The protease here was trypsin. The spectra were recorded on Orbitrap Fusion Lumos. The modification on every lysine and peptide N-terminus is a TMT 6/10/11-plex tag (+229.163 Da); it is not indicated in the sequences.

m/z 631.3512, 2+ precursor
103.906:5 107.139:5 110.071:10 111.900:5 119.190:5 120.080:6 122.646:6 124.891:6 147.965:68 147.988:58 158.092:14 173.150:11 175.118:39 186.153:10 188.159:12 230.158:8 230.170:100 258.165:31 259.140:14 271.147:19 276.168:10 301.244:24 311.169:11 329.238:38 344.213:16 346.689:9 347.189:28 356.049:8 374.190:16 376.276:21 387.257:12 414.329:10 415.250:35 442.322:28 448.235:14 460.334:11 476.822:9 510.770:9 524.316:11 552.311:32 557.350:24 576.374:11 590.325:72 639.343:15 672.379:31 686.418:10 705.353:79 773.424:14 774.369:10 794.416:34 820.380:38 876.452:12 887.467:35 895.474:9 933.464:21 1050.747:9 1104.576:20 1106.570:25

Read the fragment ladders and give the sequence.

Neutral precursor mass: 1260.688 Da, from m/z 631.3512 at charge 2+.

The y series goes from the C-terminus, and its starting value is water plus a proton (19.018):
y1 175.118: +156.100 = R
y2 276.168: +101.050 = T
y 590.325: +314.157 = tentatively Q + W, order unknown
y 705.353: +115.028 = D
y 820.380: +115.027 = D
y 933.464: +113.084 = L/I
The last y ion falls 328.23 short of MH+, which corresponds to V with the terminal +229.16

Reading the b ions from the N-terminus, with a proton (1.007) as the start:
b1 329.238: +328.231 = V with the terminal +229.16
b2 442.322: +113.084 = L/I
b3 557.350: +115.028 = D
b4 672.379: +115.029 = D
b5 773.424: +101.045 = T
b6 887.467: +114.043 = N
Between the last b ion and the whole peptide (MH+ - H2O): 356.22 = residues left unassigned

The complement of y 276.168 lies 99.07 from b 887.467: V

Sequence matched: VIDDTNVTR (theoretical mass 1260.688 Da). These steps cannot tell L from I.

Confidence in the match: 99%
Assignments:
y1: 175.118
y2: 276.168
y5: 590.325
y6: 705.353
y7: 820.380
y8: 933.464
b1: 329.238
b2: 442.322
b3: 557.350
b4: 672.379
b5: 773.424
b6: 887.467
y1-NH3: 158.092
y2-NH3: 259.140
a1: 301.244
a2: 414.329
cleaved tag: 230.170